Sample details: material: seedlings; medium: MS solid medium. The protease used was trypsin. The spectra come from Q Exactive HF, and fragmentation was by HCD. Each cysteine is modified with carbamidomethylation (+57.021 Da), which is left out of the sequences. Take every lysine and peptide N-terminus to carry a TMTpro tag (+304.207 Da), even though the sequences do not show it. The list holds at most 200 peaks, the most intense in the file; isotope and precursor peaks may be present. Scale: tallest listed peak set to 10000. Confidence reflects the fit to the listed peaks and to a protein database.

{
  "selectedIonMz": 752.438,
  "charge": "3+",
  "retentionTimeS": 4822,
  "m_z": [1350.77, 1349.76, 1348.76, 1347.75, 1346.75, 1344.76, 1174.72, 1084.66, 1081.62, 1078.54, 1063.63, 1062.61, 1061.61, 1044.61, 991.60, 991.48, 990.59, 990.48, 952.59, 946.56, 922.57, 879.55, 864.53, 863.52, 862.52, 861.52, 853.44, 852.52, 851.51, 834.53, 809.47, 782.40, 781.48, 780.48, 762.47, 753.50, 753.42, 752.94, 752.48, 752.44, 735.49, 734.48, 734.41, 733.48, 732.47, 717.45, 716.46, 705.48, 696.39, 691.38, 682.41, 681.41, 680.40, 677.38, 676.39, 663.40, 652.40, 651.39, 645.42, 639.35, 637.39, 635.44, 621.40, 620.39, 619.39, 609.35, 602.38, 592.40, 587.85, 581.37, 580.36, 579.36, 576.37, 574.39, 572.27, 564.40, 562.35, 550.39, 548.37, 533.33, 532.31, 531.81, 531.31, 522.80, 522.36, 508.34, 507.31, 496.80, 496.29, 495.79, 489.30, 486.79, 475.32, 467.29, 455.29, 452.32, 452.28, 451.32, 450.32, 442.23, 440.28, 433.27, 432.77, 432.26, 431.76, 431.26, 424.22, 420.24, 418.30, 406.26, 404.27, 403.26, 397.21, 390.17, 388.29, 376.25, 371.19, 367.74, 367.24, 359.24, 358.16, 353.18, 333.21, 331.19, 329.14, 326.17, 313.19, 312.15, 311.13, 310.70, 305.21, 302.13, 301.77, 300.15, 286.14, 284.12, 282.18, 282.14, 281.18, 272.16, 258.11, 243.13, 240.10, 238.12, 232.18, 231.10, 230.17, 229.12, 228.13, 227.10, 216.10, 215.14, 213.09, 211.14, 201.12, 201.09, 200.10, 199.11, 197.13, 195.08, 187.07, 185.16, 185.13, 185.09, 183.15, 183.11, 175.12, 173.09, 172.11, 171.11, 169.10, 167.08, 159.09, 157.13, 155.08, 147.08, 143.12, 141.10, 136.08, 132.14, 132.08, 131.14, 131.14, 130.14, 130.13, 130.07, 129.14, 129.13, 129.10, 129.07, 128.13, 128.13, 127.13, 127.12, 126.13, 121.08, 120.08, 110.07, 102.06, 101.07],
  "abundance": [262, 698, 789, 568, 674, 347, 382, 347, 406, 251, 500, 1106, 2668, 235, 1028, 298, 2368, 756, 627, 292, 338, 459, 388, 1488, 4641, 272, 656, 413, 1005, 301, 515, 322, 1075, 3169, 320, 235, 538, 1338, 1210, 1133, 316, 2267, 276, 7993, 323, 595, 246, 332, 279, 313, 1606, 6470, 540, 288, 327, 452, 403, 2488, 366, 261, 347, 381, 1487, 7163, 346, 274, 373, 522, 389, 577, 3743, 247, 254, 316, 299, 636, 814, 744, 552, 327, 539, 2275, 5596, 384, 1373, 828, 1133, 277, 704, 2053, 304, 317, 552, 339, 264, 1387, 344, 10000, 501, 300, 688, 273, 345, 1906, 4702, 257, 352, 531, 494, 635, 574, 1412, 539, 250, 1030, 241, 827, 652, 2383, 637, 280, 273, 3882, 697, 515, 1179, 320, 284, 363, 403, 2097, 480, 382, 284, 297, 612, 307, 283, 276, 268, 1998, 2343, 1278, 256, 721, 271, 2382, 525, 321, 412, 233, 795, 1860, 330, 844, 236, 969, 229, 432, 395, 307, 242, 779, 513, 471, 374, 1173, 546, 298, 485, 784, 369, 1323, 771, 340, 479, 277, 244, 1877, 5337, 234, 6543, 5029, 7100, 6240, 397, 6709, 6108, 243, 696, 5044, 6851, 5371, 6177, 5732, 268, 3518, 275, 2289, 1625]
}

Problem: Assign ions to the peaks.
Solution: imm Q (101.07), imm E (102.06), reporter ion (126.13), reporter ion (127.12), reporter ion (127.13), reporter ion (128.13), reporter ion (128.13), reporter ion (129.13), reporter ion (129.14), reporter ion (130.13), reporter ion (130.14), reporter ion (131.14), reporter ion (131.14), reporter ion (132.14), internal TAV (272.16), internal ETA-H2O (284.12), internal ETA (302.13), intact tag (305.21), internal EQA-H2O (311.13), internal QAL (313.19), internal EQA (329.14), internal LEQ-H2O (353.18), internal LEQ (371.19), b1 (406.26), internal LEQA (442.23), y1 (451.32), y1 M+1 (452.32), b2-H2O (489.30), b2 (507.31), y7-H2O(2+) (532.31), y2-H2O (562.35), y2 (580.36), y2 M+1 (581.37), a3 (592.40), b3-H2O (602.38), b3 (620.39), b3 M+1 (621.40), y3-H2O (663.40), y3 (681.41), y3 M+1 (682.41), a4 (705.48), b4 (733.48), b4 M+1 (734.48), b4 M+2 (735.49), p(3+) (752.44), y4-H2O (762.47), y4 (780.48), y4 M+1 (781.48), a5 (834.53), y5 (851.51), y5 M+1 (852.52), b5 (862.52), b5 M+1 (863.52), b5 M+2 (864.53), b7 (1061.61), b7 M+1 (1062.61)

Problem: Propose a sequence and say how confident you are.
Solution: TTLLEQALETAVTEK
Reliability: near certain, 99%
Lower-ranked matches: none in contention

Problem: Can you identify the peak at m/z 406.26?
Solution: The annotation at m/z 406.26 is b1, which stands for the first residue (T), charge 1+.

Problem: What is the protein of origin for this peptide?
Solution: Rubisco accumulation factor 1.1, chloroplastic (RAF1.1, Q9LKR8), residues 231 to 245 (shared; other genes: 3).

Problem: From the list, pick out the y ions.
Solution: y1, y2, y3, y4 and y5.

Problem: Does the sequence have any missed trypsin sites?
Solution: No missed cleavages.